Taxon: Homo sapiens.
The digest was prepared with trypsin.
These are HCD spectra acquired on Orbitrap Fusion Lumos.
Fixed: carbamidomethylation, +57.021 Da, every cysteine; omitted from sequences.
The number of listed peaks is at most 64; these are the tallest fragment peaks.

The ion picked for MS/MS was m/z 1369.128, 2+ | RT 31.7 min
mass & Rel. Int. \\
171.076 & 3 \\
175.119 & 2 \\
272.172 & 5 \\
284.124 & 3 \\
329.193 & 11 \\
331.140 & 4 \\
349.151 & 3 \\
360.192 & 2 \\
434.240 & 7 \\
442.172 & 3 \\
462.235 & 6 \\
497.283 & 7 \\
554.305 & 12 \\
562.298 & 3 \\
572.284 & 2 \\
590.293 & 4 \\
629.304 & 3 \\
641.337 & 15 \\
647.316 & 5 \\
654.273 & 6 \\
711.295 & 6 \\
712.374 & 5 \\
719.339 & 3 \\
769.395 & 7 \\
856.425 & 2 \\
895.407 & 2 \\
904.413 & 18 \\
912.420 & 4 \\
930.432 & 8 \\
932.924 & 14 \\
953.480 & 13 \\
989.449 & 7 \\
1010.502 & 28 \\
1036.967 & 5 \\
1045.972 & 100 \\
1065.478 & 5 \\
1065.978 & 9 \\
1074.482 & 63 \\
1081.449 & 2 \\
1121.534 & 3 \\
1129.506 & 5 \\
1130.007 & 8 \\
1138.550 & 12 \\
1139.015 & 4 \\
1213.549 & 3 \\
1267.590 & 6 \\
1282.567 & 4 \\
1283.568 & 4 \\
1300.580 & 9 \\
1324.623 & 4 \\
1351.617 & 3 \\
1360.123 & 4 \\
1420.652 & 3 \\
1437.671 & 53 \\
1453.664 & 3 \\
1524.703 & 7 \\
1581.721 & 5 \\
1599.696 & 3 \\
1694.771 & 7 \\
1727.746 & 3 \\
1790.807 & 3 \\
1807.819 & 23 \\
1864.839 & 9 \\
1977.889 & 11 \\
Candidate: GFSGLQGP[Oxidation]P[Oxidation]GP[Oxidation]P[Oxidation]GSP[Oxidation]GEQGPSGASGPAGPR
Probability: 90%
Monoisotopic mass: 2736.2376 Da
Matched intensity: 95%
Backbone bonds with an ion: 25 of 29
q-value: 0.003
From protein: Collagen alpha-1(I) chain (COL1A1, P02452)
Position in protein: 1112-1141
Taxon: Homo sapiens
Precursor neutral mass: 2736.241 Da
Stretches of unproven order: G1-G4, P26-A27
Ions assigned: 171.076 = internal GP[Oxidation]; 175.119 = y1; 272.172 = y2; 284.124 = internal GP[Oxidation]P[Oxidation]; 329.193 = y3; 331.140 = b4-H2O; 349.151 = b4; 434.240 = a5; 462.235 = b5; 497.283 = y5; 554.305 = y6; 562.298 = a6; 572.284 = b6-H2O; 590.293 = b6; 629.304 = b7-H2O; 641.337 = y7; 647.316 = b7; 712.374 = y8; 719.339 = y16^2; 769.395 = y9; 856.425 = y10; 895.407 = y20-H2O^2; 904.413 = y20^2; 912.420 = b10-H2O; 930.432 = b10; 932.924 = y21^2; 953.480 = y11; 989.449 = y22^2; 1010.502 = y12; 1036.967 = y23-H2O^2; 1045.972 = y23^2; 1065.478 = y24-H2O^2; 1065.978 = y24-NH3^2; 1074.482 = y24^2; 1121.534 = y13-NH3; 1129.506 = y25-H2O^2; 1130.007 = y25-NH3^2; 1138.550 = y13; 1213.549 = b13; 1267.590 = y14; 1282.567 = b14-H2O; 1283.568 = b14-H2O 13C; 1300.580 = b14; 1324.623 = y15; 1360.123 = prec-H2O^2; 1420.652 = y16-NH3; 1437.671 = y16; 1524.703 = y17; 1581.721 = y18; 1599.696 = b17; 1694.771 = y19; 1727.746 = b18; 1790.807 = y20-NH3; 1807.819 = y20; 1864.839 = y21; 1977.889 = y22